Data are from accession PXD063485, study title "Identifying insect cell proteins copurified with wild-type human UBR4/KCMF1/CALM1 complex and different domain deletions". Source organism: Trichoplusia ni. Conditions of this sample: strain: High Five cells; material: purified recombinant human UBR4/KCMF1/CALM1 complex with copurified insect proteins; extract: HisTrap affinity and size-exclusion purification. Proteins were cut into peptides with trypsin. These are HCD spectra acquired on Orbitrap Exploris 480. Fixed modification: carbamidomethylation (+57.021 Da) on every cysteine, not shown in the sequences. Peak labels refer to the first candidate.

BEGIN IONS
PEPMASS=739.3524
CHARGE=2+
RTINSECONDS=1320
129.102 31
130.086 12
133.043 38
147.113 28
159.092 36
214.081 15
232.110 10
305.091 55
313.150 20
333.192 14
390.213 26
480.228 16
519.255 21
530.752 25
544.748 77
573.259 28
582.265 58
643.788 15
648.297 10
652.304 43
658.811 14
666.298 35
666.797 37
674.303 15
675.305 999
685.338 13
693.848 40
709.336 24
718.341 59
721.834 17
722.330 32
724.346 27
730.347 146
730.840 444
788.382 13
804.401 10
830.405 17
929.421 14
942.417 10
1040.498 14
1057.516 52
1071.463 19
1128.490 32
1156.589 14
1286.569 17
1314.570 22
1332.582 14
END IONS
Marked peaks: {"y1": 147.11, "y2": 333.19, "y3": 390.21, "y4": 519.26, "y5": 648.30, "y6": 804.40, "b3": 305.09, "b7": 674.30, "b8": 830.41, "b9(2+)": 480.23, "b10(2+)": 544.75, "b11(2+)": 573.26, "b12(2+)": 666.30, "y1-18": 129.10, "y1-17": 130.09, "y9-17": 1057.52, "y10-17": 1156.59, "y11-17(2+)": 658.81, "b9-17": 942.42, "b10-17": 1071.46, "b11-17": 1128.49, "b12-17": 1314.57, "p-18(2+)": 730.35, "p-17(2+)": 730.84, "imm C(cam)": 133.04, "imm W": 159.09, "b12(2+) 13C": 666.80}
ID: SGCVGGRREEGWK, 99%
PTMs: only the fixed ones
Formula: C60H96N22O20S
Monoisotopic mass: 1476.6892 Da
Precursor error: +0.7 ppm
Share of listed intensity explained: 46%
Cleavages seen: 7 of 12
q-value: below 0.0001
Protein: Ankyrin repeat domain-containing protein 17 isoform X1 (LOC113496677, A0A7E5VUF2)
Location: 1880-1892
Measured neutral mass: 1476.690 Da
Residues whose order the peaks leave open: S1-C3, V4-R7